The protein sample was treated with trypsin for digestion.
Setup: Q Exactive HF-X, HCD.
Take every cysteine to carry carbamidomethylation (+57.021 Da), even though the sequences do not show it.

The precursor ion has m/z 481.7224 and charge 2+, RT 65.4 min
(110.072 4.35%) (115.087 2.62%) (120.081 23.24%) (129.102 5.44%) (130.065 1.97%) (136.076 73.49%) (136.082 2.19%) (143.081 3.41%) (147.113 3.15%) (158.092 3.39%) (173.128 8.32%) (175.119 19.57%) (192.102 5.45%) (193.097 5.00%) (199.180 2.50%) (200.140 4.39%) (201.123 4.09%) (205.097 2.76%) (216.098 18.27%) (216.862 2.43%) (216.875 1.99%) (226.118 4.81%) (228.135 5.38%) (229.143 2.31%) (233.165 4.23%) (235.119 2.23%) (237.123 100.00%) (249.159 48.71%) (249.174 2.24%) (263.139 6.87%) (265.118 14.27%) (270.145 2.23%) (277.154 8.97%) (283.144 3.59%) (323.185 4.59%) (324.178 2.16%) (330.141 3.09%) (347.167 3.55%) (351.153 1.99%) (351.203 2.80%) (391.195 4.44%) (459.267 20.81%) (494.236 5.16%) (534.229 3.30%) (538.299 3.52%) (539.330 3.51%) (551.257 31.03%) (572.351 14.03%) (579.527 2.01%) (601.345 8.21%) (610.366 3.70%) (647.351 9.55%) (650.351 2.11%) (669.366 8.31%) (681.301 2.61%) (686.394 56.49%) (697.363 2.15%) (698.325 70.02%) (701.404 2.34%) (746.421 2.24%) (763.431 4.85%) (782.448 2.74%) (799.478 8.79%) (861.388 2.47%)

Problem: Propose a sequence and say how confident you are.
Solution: {"TYFGFGDR": "very strong"}

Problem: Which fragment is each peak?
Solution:
imm(F): 120.08
imm(Y): 136.08
y1-NH3: 158.09
y1: 175.12
internal FG: 205.10
a2: 237.12
b2: 265.12
y3-NH3: 330.14
y3: 347.17
y4: 494.24
y5-NH3: 534.23
y5: 551.26
y6-NH3: 681.30
y6: 698.33
y7: 861.39